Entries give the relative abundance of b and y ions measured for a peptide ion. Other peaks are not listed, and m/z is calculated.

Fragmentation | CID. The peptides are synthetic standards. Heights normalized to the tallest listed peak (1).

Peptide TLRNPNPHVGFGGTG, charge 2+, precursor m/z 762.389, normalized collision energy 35
234.108:0.01 = y3|291.130:0.02 = y4|366.177:0.01 = y8(2+)|371.240:0.09 = b3|397.219:0.01 = b7(2+)|438.198:0.04 = y5|465.749:0.17 = b8(2+)|485.283:0.16 = b4
495.220:0.26 = y6|515.283:0.17 = b9(2+)|520.251:0.01 = y11(2+)|543.794:0.17 = b10(2+)|577.273:0.02 = y12(2+)|582.336:0.04 = b5|594.288:0.27 = y7|617.328:0.39 = b11(2+)
645.839:0.25 = b12(2+)|655.323:0.24 = y13(2+)|674.349:0.20 = b13(2+)|696.379:0.82 = b6|711.865:0.03 = y14(2+)|724.873:0.19 = b14(2+)|731.347:0.19 = y8|793.432:0.07 = b7
828.400:0.59 = y9|930.490:0.57 = b8|942.443:0.02 = y10|1029.559:1.00 = b9|1039.496:0.17 = y11|1086.580:0.08 = b10|1153.538:0.07 = y12|1233.649:0.01 = b11
1309.640:0.01 = y13

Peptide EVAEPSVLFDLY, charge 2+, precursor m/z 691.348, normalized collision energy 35
229.118:0.03 = b2|295.165:0.17 = y2|300.155:0.05 = b3|410.192:0.21 = y3|429.198:0.33 = b4|526.251:0.09 = b5|557.261:0.22 = y4|613.283:0.25 = b6
670.345:1.00 = y5|712.351:0.67 = b7|769.413:0.03 = y6|825.435:0.49 = b8|953.498:0.71 = y8|972.504:0.33 = b9|1082.540:0.09 = y9|1087.531:0.41 = b10
1153.578:0.01 = y10|1200.615:0.32 = b11

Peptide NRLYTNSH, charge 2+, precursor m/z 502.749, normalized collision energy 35
156.077:0.28 = y1|243.109:0.23 = y2|271.151:0.08 = b2|274.153:0.01 = b4(2+)|311.135:0.01 = y5(2+)|357.152:0.07 = y3|381.698:0.03 = b6(2+)|384.235:0.10 = b3
425.214:0.10 = b7(2+)|458.199:0.29 = y4|547.299:0.25 = b4|621.263:0.10 = y5|648.346:0.11 = b5|734.347:0.14 = y6|762.389:0.44 = b6|849.421:1.00 = b7
890.448:0.01 = y7

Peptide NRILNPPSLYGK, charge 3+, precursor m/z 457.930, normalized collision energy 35
136.079:0.01 = b2(2+)|147.113:0.01 = y1|184.102:0.01 = y3(2+)|192.621:0.01 = b3(2+)|204.134:0.01 = y2|240.644:0.01 = y4(2+)|249.163:0.02 = b4(2+)|271.151:0.01 = b2
284.160:0.06 = y5(2+)|306.185:0.11 = b5(2+)|332.687:0.04 = y6(2+)|354.711:0.10 = b6(2+)|367.198:0.02 = y3|381.213:1.00 = y7(2+)|384.235:0.05 = b3|403.238:0.03 = b7(2+)
438.235:0.08 = y8(2+)|446.754:0.23 = b8(2+)|480.282:0.01 = y4|494.777:0.02 = y9(2+)|497.319:0.09 = b4|503.296:0.02 = b9(2+)|551.319:0.01 = y10(2+)|567.314:0.04 = y5
584.827:0.01 = b10(2+)|611.362:0.47 = b5|613.338:0.04 = b11(2+)|629.369:0.02 = y11(2+)|664.366:0.20 = y6|708.415:0.01 = b6|761.419:0.14 = y7|875.462:0.01 = y8
892.500:0.01 = b8|988.546:0.01 = y9|1005.584:0.01 = b9

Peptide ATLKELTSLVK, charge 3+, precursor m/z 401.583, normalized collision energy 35
147.113:0.03 = y1|173.092:0.33 = b2|180.136:0.01 = y3(2+)|207.639:0.01 = b4(2+)|223.652:0.07 = y4(2+)|246.181:0.06 = y2|272.160:0.01 = b5(2+)|274.176:0.10 = y5(2+)
286.176:0.01 = b3|328.703:0.05 = b6(2+)|330.718:0.02 = y6(2+)|359.265:0.08 = y3|379.226:0.23 = b7(2+)|414.271:0.06 = b4|422.742:0.01 = b8(2+)|446.297:0.40 = y4
459.287:0.10 = y8(2+)|479.284:0.02 = b9(2+)|515.829:1.00 = y9(2+)|528.819:0.03 = b10(2+)|543.314:0.05 = b5|547.345:0.15 = y5|566.353:0.14 = y10(2+)|656.398:0.09 = b6
660.429:0.01 = y6|757.445:0.04 = b7|789.472:0.02 = y7|844.477:0.01 = b8|917.567:0.01 = y8|957.562:0.01 = b9

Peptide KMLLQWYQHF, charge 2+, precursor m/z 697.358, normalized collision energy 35
260.143:0.03 = b2|303.145:0.27 = y2|373.227:0.07 = b3|390.677:0.01 = y5(2+)|431.204:0.04 = y3|454.706:0.01 = y6(2+)|482.260:0.01 = b7(2+)|486.311:0.17 = b4
511.248:0.02 = y7(2+)|546.289:0.01 = b8(2+)|567.790:0.02 = y8(2+)|594.267:0.22 = y4|614.369:1.00 = b5|614.818:1.00 = b9(2+)|633.310:0.06 = y9(2+)|780.346:0.42 = y5
800.449:0.18 = b6|908.405:0.20 = y6|963.512:0.20 = b7|1021.489:0.27 = y7|1091.571:0.57 = b8|1134.573:0.27 = y8|1228.630:0.02 = b9|1265.614:0.25 = y9

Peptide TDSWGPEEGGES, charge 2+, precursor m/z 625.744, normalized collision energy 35
217.082:0.04 = b2|235.092:0.04 = y2|292.114:0.01 = y3|304.114:0.67 = b3|349.135:0.14 = y4|478.178:0.13 = y5|490.193:0.33 = b4|547.215:0.21 = b5
607.221:1.00 = y6|644.267:0.02 = b6|704.273:0.31 = y7|761.295:0.60 = y8|773.310:0.14 = b7|902.353:0.44 = b8|947.374:0.54 = y9|959.374:0.04 = b9
1016.396:0.06 = b10|1034.406:0.03 = y10|1145.438:0.13 = b11

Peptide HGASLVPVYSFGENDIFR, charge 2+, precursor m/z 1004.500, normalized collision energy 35
322.187:0.01 = y2|353.157:0.02 = b4|435.271:0.07 = y3|466.241:0.12 = b5|506.267:0.01 = b10(2+)|550.298:0.01 = y4|565.309:1.00 = b6|608.311:0.01 = b12(2+)
624.288:0.01 = y10(2+)|662.362:0.02 = b7|664.341:0.07 = y5|761.430:0.08 = b8|787.368:0.01 = b15(2+)|793.384:0.02 = y6|828.425:0.01 = y14(2+)|843.910:0.01 = b16(2+)
850.405:0.10 = y7|871.941:0.01 = y15(2+)|917.444:0.01 = b17(2+)|924.494:0.10 = b9|997.474:0.04 = y8|1011.526:0.02 = b10|1084.506:0.20 = y9|1158.594:0.04 = b11
1215.616:0.01 = b12|1247.569:0.21 = y10|1344.658:0.04 = b13|1346.638:0.05 = y11|1458.701:0.01 = b14|1542.759:0.31 = y13|1573.728:0.07 = b15|1655.843:0.06 = y14
1686.812:0.02 = b16|1742.875:0.12 = y15|1813.912:0.09 = y16|1833.881:0.02 = b17|1870.933:0.03 = y17

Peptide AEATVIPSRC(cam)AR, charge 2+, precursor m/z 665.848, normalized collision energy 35
201.087:0.03 = b2|246.156:0.01 = y2|272.124:0.05 = b3|373.172:0.06 = b4|373.690:0.06 = y6(2+)|406.187:0.03 = y3|430.232:0.03 = y7(2+)|463.259:0.01 = b9(2+)
472.240:0.05 = b5|479.766:0.03 = y8(2+)|530.290:0.03 = y9(2+)|562.288:0.01 = y4|565.809:1.00 = y10(2+)|578.793:0.02 = b11(2+)|585.324:0.02 = b6|630.330:0.03 = y11(2+)
649.320:0.05 = y5|682.377:0.01 = b7|746.373:0.13 = y6|769.409:0.01 = b8|859.457:0.04 = y7|925.510:0.01 = b9|958.525:0.02 = y8|1059.573:0.01 = y9
1085.541:0.01 = b10|1130.610:0.01 = y10|1156.578:0.07 = b11